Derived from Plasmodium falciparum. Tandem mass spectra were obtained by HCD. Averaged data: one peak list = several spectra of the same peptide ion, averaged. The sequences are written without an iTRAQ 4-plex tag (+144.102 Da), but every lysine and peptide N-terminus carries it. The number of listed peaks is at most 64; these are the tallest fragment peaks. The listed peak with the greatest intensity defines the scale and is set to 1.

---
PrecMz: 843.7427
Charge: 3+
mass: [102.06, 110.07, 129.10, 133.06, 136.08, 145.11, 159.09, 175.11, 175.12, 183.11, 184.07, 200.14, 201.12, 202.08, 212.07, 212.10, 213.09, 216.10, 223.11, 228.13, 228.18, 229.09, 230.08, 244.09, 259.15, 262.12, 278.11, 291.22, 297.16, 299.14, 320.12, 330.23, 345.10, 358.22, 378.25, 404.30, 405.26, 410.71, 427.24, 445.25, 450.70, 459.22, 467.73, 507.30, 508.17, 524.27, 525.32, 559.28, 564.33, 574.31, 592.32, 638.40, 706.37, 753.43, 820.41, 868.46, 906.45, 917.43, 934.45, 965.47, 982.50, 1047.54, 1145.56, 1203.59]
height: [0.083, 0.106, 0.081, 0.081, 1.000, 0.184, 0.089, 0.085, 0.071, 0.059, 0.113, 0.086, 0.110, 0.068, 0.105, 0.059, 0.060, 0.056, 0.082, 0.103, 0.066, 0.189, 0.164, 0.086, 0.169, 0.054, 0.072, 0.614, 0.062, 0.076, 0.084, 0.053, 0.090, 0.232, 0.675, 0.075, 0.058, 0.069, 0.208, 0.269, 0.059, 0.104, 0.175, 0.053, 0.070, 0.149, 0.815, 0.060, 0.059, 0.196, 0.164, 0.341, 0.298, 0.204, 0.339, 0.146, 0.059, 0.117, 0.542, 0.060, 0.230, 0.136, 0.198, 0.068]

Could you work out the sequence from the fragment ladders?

Since the precursor at m/z 843.7427 has charge 3+, its neutral mass is 2528.206 Da.

For the y series, read from the C-terminus and start from water plus a proton (19.018):
y1 291.22: +272.20 = K(+144.10)
y2 378.25: +87.03 = S
y3 525.32: +147.07 = F
y4 638.40: +113.08 = L/I
y5 753.43: +115.03 = D
y6 868.46: +115.03 = D
y7 982.50: +114.04 = N
y8 1145.56: +163.06 = Y
Subtract the last y ion from the whole peptide (MH+): 1383.65 = a gap of unknown composition

b ions: N-terminus first, starting mass one proton (1.007):
b1 259.15: +258.14 = N with the terminal +144.10
b2 358.22: +99.07 = V
b3 445.25: +87.03 = S
b4 592.32: +147.07 = F
b5 706.37: +114.05 = N
b6 820.41: +114.04 = N
b7 934.45: +114.04 = N
b8 1047.54: +113.09 = L/I

From b 1047.54, y 1145.56 and the neutral mass: 337.12 = a gap of unknown composition

The steps fix NVSFNNNL<337.12>YNDDLFSK, where a mass stands for residues that they leave open. Read L as L or I.

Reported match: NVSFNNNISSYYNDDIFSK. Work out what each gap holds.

SSY accounts for the 337.12 gap (calc. 337.127).
Its calculated mass is 2528.206 Da, and the precursor gives 2528.206.

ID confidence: very strong, 99%
Assigned peaks: 291.22 is y1 | 378.25 is y2 | 525.32 is y3 | 638.40 is y4 | 753.43 is y5 | 868.46 is y6 | 982.50 is y7 | 1145.56 is y8 | 259.15 is b1 | 358.22 is b2 | 445.25 is b3 | 592.32 is b4 | 706.37 is b5 | 820.41 is b6 | 934.45 is b7 | 1047.54 is b8 | 507.30 is y3-H2O | 965.47 is y7-NH3 | 427.24 is b3-H2O | 574.31 is b4-H2O | 917.43 is b7-NH3 | 1203.59 is b10-H2O | 330.23 is a2 | 564.33 is a4 | 906.45 is a7 | 183.11 is internal-IS-H2O | 200.14 is internal-NI-CO | 201.12 is internal-IS | 202.08 is internal-ND-CO | 228.13 is internal-NI | 229.09 is internal-NN | 230.08 is internal-ND | 262.12 is internal-FN | 278.11 is internal-YN | 345.10 is internal-NDD | 508.17 is internal-YNDD | 136.08 is imm. Y | 145.11 is tag ion